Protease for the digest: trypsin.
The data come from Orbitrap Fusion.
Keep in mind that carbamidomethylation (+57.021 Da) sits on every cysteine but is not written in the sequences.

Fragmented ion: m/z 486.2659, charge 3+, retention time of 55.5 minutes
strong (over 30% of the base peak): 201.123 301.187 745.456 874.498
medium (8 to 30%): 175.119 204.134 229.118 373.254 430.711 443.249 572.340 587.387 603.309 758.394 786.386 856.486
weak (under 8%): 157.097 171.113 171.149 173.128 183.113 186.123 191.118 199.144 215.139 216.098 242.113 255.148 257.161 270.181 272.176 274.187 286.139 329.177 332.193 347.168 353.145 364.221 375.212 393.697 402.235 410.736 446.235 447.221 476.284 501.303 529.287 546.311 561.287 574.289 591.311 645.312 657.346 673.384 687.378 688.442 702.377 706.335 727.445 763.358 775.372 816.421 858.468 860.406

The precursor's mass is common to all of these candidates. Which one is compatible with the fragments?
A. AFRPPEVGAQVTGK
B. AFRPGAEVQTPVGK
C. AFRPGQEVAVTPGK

Answer: C (AFRPGQEVAVTPGK). Ion matches (b and y): 2 for A, 4 for B and 11 for C.

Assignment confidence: 99%
Peak annotations: 186.123: y2-H2O, 191.118: a2, 204.134: y2, 301.187: y3, 329.177: b6++, 375.212: b3, 393.697: b7++, 402.235: y4, 501.303: y5, 529.287: b5, 572.340: y6, 657.346: b6, 758.394: a7, 786.386: b7